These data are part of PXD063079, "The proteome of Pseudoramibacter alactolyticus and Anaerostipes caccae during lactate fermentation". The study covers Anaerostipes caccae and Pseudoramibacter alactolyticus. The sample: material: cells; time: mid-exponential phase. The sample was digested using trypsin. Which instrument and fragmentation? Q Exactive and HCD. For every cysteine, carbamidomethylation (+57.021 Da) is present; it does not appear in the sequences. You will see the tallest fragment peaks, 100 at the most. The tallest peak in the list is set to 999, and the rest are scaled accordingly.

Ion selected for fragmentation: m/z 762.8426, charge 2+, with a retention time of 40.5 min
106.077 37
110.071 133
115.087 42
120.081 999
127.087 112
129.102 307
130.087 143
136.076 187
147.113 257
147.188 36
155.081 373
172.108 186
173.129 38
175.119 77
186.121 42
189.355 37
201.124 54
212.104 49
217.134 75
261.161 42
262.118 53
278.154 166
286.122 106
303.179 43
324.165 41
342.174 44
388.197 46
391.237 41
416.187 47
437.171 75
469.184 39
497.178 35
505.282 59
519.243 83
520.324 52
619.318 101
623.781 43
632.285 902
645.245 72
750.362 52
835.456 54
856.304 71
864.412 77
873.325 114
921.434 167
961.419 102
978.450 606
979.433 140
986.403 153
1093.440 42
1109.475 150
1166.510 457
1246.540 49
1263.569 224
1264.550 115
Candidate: GGFPGMGGNMNNLMK
Chance of being right: 0.99
Other possibilities: none
Monoisotopic mass: 1523.6683 Da
Error: +1.5 ppm
Backbone bonds with an ion: 12 of 14
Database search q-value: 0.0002
Species: Anaerostipes caccae
Identified fragments:
- 147.113: y1
- 278.154: y2
- 391.237: y3
- 505.282: y4
- 619.318: y5
- 750.362: y6
- 864.412: y7
- 921.434: y8
- 978.450: y9
- 1109.475: y10
- 1166.510: y11
- 1263.569: y12
- 632.285: y12++
- 262.118: b3
- 416.187: b5
- 129.102: y1-H2O
- 130.087: y1-NH3
- 961.419: y9-NH3
- 1246.540: y12-NH3
- 623.781: y12-NH3++
- 388.197: a5
- 127.087: internal PG-CO
- 155.081: internal PG
- 286.122: internal PGM
- 342.174: internal NNL
- 120.081: immonium F